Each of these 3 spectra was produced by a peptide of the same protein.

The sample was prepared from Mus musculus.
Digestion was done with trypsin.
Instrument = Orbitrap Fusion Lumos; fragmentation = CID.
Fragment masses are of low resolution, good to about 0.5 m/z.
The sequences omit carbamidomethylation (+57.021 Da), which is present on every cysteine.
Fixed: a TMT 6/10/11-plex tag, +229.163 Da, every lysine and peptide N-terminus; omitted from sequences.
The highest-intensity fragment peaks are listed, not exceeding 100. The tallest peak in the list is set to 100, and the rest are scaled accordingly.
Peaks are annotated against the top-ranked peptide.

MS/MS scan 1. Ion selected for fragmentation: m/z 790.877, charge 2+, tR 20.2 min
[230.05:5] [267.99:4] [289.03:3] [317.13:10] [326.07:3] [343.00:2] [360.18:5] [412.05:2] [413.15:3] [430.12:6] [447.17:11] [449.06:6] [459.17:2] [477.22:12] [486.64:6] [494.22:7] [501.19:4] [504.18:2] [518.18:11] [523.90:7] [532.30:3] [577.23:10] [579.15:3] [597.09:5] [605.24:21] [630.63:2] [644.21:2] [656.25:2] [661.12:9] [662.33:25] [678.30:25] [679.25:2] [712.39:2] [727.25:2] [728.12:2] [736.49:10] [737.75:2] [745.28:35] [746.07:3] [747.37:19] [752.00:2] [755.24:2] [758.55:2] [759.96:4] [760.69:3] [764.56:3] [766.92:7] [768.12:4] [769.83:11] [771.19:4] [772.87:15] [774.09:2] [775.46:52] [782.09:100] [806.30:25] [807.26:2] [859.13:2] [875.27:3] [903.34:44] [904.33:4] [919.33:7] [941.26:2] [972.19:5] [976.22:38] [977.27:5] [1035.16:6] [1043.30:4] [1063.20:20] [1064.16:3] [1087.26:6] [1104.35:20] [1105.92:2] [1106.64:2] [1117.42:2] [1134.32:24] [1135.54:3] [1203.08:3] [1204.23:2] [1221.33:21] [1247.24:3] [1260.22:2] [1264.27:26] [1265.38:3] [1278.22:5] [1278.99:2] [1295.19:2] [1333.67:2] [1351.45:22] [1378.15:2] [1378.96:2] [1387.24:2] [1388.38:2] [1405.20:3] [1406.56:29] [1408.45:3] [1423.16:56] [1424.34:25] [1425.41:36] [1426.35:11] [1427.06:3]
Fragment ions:
360.18: y3+ +GQR
447.17: y4+ +S
518.18: y5+ +A
678.30: y6+ +C
806.30: y7+ +Q
919.33: y8+ +I
976.22: y9+ +G
1104.35: y10+ +Q
1264.27: y11+ +C
317.13: b1+ +S
477.22: b2+ +C
605.24: b3+ +Q
662.33: b4+ +G
775.46: b5+ +I
903.34: b6+ +Q
1063.20: b7+ +C
1134.32: b8+ +A
1221.33: b9+ +S
1406.56: b11+ +GQ
430.12: y4-NH3+
501.19: y5-NH3+
661.12: y6-NH3+
459.17: b2-H2O+
644.21: b4-H2O+
1117.42: b8-NH3+
289.03: a1+
449.06: a2+
577.23: a3+
747.37: a5+
782.09: parent-H2O++
679.25: y6+ iso1
807.26: y7+ iso1
904.33: b6+ iso1
977.27: y9+ iso1
1064.16: b7+ iso1
1265.38: y11+ iso1
Candidate: SCQGIQCASGQR (0.99)

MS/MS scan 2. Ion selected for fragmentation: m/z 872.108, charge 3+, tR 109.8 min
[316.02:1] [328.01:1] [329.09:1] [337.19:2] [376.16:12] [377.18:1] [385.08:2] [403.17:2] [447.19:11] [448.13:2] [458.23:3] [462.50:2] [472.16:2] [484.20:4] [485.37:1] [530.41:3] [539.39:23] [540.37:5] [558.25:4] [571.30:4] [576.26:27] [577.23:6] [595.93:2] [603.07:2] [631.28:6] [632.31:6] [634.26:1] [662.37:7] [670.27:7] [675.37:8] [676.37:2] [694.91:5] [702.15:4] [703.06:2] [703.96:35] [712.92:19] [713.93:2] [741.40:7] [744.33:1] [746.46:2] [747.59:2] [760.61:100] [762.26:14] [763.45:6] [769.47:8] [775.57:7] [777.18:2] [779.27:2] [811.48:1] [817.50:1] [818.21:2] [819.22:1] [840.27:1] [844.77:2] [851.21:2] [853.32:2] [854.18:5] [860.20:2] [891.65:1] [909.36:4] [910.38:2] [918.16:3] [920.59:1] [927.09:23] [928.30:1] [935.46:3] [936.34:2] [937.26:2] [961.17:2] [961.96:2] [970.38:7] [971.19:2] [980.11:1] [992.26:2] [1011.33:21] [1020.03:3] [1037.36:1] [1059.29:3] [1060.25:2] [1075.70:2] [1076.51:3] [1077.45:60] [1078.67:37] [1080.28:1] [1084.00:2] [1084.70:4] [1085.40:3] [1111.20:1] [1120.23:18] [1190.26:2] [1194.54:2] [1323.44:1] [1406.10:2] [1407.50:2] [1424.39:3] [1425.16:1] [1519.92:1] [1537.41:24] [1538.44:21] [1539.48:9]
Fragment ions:
376.16: y1+ +K
447.19: y2+ +A
576.26: y3+ +E
675.37: y4+ +V
762.26: y5+ +S
909.36: y6+ +F
1077.45: y8+ +PA
539.39: y8++
595.93: y9++ +L
935.46: b6+
992.26: b7+ +G
1424.39: b11+
712.92: b11++
1537.41: b12+ +L
769.47: b12++
853.32: b14++ +PA
927.09: b15++ +F
970.38: b16++ +S
1020.03: b17++ +V
1084.70: b18++ +E
1120.23: b19++ +A
558.25: y3-H2O+
703.96: b11-H2O++
760.61: b12-H2O++
1011.33: b17-H2O++ or b17-NH3++
377.18: y1+ iso1
448.13: y2+ iso1
577.23: y3+ iso1
676.37: y4+ iso1
763.45: y5+ iso1
910.38: y6+ iso1
936.34: b6+ iso1
1538.44: b12+ iso1
Candidate: TMAELCGSDETLPAFSVEAK (0.99)

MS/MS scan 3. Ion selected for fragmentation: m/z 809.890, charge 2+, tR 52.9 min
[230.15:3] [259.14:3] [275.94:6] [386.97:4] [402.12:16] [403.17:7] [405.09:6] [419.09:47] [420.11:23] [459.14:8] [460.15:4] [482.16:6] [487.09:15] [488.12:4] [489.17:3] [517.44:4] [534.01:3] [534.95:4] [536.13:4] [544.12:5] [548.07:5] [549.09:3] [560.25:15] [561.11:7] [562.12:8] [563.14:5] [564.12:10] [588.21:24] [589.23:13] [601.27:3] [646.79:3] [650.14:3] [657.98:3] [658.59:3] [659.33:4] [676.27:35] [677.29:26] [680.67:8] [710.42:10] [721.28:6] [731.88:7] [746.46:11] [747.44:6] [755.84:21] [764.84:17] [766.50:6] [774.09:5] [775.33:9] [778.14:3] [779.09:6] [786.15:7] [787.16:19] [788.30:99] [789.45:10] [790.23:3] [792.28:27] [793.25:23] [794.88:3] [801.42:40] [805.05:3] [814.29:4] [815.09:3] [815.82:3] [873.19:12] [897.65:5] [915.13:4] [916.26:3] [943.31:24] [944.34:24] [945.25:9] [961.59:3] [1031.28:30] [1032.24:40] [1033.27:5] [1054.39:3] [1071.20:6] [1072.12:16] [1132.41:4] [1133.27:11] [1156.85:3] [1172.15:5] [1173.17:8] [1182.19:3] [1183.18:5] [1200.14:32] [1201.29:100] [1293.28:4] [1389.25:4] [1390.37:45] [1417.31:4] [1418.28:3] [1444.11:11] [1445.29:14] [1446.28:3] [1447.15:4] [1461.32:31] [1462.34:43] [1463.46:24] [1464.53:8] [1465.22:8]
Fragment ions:
419.09: y3+ +PFR
548.07: y4+ +E
676.27: y5+ +Q
1031.28: y8+ +PEE
1132.41: y9+ +T
646.79: y10++ +C
487.09: b2+ +PC
588.21: b3+ +T
814.29: b5+ +PE
943.31: b6+ +E
402.12: y3-NH3+
787.16: y6-H2O+
1054.39: b7-NH3+
459.14: a2+
560.25: a3+
488.12: b2+ iso1
Candidate: PCTPEEQEPFR (0.99)

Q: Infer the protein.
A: Mucin-2 (Fcgbp, E9Q9C6).